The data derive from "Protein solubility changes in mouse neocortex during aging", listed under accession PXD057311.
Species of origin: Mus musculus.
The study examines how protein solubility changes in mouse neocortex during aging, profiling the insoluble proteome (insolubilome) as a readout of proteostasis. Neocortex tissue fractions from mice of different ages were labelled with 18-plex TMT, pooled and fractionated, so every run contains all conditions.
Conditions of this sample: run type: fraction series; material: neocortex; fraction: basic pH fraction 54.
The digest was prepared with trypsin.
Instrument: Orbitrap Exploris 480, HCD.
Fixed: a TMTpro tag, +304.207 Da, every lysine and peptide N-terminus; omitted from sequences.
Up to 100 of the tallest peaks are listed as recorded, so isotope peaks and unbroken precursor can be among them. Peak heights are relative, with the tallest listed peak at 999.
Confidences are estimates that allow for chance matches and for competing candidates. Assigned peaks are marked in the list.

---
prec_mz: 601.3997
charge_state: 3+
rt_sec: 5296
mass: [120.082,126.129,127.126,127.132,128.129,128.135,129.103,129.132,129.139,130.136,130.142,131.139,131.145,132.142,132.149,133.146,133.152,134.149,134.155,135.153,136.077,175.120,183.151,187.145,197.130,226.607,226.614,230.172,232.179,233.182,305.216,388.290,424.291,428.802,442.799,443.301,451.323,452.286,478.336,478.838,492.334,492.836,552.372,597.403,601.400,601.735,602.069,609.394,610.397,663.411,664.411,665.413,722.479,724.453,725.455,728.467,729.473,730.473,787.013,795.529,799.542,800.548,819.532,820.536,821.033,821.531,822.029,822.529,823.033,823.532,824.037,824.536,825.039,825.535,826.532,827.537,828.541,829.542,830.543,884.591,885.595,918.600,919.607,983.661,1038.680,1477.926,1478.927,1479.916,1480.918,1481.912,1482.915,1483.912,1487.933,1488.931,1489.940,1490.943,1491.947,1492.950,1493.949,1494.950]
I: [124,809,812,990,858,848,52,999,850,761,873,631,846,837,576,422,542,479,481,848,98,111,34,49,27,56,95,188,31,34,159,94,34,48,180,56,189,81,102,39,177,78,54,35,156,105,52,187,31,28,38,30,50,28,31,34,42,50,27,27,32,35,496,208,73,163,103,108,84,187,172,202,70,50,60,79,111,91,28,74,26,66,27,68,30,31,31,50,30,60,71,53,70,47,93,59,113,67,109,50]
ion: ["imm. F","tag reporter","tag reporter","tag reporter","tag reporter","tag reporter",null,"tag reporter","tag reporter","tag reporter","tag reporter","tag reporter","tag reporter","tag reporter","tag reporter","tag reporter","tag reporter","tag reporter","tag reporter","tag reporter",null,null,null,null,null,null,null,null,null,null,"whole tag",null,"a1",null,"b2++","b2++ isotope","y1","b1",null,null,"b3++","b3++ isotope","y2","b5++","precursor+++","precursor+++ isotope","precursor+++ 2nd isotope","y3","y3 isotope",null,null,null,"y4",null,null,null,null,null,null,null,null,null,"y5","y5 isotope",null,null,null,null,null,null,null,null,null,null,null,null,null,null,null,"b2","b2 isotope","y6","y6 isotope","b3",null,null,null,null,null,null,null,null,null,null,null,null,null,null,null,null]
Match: FKVPLGTK
Posterior probability: 99%
Bond coverage: 7 of 7; Protein: RB1-inducible coiled-coil protein 1 (Rb1cc1, Q9ESK9); Organism: Mus musculus; Measured neutral mass: 1801.177 Da; Order taken from the database: none